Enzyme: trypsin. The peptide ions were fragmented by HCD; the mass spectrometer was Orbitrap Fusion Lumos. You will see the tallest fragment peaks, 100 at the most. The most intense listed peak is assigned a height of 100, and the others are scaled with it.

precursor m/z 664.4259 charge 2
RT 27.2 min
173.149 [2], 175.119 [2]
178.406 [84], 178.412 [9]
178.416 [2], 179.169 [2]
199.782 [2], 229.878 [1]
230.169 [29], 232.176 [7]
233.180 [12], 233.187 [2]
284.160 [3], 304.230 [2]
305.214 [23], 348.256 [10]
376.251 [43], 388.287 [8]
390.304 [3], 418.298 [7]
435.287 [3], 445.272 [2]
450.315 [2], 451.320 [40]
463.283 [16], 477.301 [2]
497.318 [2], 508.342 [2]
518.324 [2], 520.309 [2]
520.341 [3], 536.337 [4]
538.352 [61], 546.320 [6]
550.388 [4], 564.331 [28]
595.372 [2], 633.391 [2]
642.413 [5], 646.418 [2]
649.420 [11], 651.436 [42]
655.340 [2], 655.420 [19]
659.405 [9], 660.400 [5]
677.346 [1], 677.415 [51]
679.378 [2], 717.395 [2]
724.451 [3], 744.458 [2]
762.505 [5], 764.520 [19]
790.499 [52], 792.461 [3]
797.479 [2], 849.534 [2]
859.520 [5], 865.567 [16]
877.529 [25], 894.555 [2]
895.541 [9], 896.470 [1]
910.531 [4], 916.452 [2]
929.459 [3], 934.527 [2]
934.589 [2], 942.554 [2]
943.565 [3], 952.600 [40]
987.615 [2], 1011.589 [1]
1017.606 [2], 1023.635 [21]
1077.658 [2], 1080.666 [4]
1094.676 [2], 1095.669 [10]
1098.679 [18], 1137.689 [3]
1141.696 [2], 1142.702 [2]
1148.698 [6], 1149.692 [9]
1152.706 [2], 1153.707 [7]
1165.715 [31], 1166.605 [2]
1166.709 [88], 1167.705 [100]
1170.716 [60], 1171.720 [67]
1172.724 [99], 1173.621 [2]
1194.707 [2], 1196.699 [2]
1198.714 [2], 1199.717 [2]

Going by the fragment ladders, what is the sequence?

The precursor, m/z 664.4259 with charge state 2+, has neutral mass 1326.837 Da.

y ions: C-terminus first, starting mass water plus a proton (19.018):
y1 451.320: +432.302 = K(+304.21)
y2 538.352: +87.032 = S
y3 651.436: +113.084 = L/I
y4 764.520: +113.084 = L/I
y5 865.567: +101.047 = T
y6 952.600: +87.033 = S
From the end of the y ladder to the whole peptide (MH+): 375.24 = A with the terminal +304.21

b ions read from the N-terminal end; the starting point is a proton (1.007):
b1 376.251: +375.244 = A with the terminal +304.21
b2 463.283: +87.032 = S
b3 564.331: +101.048 = T
b4 677.415: +113.084 = L/I
b5 790.499: +113.084 = L/I
b6 877.529: +87.030 = S
MH+ less water exceeds the last b ion by 432.30, corresponding to K(+304.21)

Record: peptide [TMTpro]-ASTLLSK[TMTpro], matched; mass 1326.837 Da, calculated. The steps do not tell L from I, so the letters chosen there are not shown by the ladders.

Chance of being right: 99%
Peaks accounted for: 305.214 -> intact tag; 348.256 -> a1; 376.251 -> b1; 435.287 -> a2; 445.272 -> b2-H2O; 451.320 -> y1; 463.283 -> b2; 520.341 -> y2-H2O; 536.337 -> a3; 538.352 -> y2; 546.320 -> b3-H2O; 564.331 -> b3; 649.420 -> a4; 651.436 -> y3; 655.420 -> prec-H2O 2+; 659.405 -> b4-H2O; 677.415 -> b4; 762.505 -> a5; 764.520 -> y4; 790.499 -> b5; 849.534 -> a6; 859.520 -> b6-H2O; 865.567 -> y5; 877.529 -> b6; 934.589 -> y6-H2O; 952.600 -> y6